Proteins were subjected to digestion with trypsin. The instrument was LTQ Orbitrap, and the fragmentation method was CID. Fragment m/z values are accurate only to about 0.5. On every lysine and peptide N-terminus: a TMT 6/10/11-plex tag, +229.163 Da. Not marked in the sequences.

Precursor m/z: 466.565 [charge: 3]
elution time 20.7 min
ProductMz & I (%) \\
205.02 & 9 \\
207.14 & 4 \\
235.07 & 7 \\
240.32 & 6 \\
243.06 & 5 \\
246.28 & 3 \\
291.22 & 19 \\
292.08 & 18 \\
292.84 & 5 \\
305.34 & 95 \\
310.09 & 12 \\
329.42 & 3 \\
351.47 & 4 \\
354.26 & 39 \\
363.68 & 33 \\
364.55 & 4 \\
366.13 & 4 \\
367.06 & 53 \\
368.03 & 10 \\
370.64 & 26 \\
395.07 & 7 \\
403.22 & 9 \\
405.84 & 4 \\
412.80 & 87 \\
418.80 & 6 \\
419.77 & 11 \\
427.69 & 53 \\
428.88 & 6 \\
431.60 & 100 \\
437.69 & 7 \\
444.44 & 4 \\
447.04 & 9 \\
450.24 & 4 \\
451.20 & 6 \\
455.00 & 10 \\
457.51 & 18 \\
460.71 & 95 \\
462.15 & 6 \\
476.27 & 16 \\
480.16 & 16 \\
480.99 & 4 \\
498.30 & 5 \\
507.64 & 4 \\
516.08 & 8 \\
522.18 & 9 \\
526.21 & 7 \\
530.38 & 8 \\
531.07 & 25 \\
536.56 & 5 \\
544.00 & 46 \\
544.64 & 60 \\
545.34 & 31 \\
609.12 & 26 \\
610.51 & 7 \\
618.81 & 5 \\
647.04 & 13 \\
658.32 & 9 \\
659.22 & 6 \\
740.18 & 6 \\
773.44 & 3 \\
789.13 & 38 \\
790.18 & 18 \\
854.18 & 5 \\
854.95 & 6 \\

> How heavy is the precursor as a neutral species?
By the relation M = (m/z − 1.00728) × 3, M is 1396.673 Da.

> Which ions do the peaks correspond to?
431.60 = b9^3, 460.71 = parent-H2O^3, 305.34 = b3^2, 412.80 = b8^3, 544.64 = b7^2, 367.06 = b1, 427.69 = b5^2, 544.00 = y5, 789.13 = y7, 363.68 = b7^3, 609.12 = b3, 370.64 = b4^2, 790.18 = y7 13C, 480.16 = b2, 476.27 = b6^2, 647.04 = b9^2, 310.09 = y3, 368.03 = b1 13C, 447.04 = y4, 658.32 = y6, 516.08 = y9^2, 395.07 = y7^2, 740.18 = b4, 462.15 = b2-H2O, 854.18 = b5, 480.99 = b2 13C, 329.42 = y6^2

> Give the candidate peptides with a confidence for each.
HLEMNPHFGS
Certainty: 99%
Not ruled out: none

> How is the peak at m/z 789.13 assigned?
Assignment for m/z 789.13: y7, i.e. the last 7 residues (MNPHFGS), charge 1+.